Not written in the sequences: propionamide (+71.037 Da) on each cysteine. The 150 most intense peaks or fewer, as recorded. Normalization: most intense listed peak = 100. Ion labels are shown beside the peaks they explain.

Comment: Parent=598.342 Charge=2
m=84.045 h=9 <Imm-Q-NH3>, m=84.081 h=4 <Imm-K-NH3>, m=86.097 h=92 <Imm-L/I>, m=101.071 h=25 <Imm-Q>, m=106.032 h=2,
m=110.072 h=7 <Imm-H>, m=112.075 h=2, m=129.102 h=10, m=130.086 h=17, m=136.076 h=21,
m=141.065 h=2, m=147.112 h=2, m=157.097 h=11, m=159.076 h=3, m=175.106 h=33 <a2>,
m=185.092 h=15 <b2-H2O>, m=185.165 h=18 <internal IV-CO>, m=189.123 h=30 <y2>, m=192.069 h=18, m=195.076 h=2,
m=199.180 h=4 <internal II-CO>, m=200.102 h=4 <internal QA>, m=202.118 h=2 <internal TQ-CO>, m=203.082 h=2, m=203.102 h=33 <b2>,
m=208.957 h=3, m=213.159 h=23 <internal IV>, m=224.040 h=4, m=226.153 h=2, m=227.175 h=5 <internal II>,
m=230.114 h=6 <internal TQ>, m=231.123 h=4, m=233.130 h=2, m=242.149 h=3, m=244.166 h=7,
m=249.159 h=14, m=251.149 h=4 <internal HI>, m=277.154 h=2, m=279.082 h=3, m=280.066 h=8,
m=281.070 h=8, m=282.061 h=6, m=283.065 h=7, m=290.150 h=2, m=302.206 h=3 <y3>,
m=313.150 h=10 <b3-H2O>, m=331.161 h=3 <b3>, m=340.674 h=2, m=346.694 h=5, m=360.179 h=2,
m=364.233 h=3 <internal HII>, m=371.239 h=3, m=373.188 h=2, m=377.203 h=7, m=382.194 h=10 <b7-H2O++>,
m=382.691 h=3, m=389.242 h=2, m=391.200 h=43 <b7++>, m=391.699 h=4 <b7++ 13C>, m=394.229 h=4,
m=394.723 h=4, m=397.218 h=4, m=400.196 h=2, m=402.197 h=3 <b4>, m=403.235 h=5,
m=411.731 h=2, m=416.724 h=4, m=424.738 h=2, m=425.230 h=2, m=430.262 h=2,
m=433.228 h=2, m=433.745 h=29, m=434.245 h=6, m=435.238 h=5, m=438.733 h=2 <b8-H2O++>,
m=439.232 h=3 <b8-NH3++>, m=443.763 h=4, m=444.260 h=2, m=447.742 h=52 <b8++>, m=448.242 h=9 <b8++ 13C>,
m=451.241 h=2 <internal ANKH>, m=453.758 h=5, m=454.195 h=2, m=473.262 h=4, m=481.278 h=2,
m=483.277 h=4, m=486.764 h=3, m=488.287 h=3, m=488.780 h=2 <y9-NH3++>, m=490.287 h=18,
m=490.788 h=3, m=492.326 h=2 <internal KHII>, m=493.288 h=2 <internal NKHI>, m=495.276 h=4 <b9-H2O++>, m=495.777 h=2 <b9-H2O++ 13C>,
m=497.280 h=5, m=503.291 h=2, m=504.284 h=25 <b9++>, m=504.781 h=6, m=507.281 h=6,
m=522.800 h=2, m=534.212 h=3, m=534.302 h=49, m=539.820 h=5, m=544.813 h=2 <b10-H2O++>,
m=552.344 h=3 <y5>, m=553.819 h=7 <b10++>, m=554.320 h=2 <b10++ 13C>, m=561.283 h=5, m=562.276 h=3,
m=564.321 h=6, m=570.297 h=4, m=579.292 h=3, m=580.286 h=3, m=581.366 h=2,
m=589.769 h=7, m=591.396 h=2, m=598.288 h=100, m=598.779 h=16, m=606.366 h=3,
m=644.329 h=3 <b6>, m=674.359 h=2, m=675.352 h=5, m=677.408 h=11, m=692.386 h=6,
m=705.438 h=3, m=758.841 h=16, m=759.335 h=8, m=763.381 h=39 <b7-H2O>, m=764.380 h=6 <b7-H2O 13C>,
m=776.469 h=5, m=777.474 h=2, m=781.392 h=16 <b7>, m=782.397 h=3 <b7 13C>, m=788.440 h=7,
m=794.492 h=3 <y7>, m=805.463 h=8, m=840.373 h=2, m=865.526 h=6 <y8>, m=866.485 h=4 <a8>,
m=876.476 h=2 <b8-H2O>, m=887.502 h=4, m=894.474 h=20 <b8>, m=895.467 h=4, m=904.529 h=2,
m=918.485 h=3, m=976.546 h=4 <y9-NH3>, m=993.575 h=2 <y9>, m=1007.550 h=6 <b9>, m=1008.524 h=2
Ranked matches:
* TTQANKHIIVA - 99%
Monoisotopic mass: 1194.6721 Da
Protein: Ribonuclease pancreatic (RNASE1, P61823)
Specificity: one end was not made by the enzyme
Residues the ladder does not order: N5-K6

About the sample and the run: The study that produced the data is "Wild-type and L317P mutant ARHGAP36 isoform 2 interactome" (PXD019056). The sample was prepared from Mus musculus. Conditions of this sample: strain: NIH-3T3; material: fibroblast cells; treatment: retroviral transduction of ARHGAP36-LAP; time: 24 hours after transduction; medium: DMEM with 10% calf serum; extract: LAP tandem affinity purification (anti-GFP and S-protein beads), on-bead digest. Protein digestion was performed with trypsin.